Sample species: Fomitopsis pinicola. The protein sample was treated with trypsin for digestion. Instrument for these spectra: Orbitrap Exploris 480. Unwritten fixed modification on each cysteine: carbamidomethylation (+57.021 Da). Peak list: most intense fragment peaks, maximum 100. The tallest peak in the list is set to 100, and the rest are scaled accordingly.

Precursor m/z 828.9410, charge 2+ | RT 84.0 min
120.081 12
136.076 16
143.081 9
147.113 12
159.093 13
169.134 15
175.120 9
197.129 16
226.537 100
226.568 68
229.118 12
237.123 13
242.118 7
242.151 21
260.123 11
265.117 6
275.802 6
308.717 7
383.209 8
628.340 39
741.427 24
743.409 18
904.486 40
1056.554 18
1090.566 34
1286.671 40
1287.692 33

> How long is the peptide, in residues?
15 residues in total.

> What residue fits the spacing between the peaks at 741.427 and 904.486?
For a gap of 163.059, the match is tyrosine (Y), with residue mass 163.063.

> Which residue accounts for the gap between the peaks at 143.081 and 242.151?
Gap: 99.070 | Match: valine (V) | Residue mass: 99.068

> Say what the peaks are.
175.120 (y1), 628.340 (y6), 741.427 (y7), 904.486 (y8), 1090.566 (y9), 1286.671 (y11), 143.081 (b2), 242.151 (b3), 169.134 (internal-PV-CO), 197.129 (internal-PV), 229.118 (internal-VE), 383.209 (internal-PVW), 136.076 (immonium Y), 159.093 (immonium W)

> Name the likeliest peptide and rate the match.
AAVEPVWYLPGVAER
Confidence: 99%

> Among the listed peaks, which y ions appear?
y1, y6, y7, y8, y9 and y11.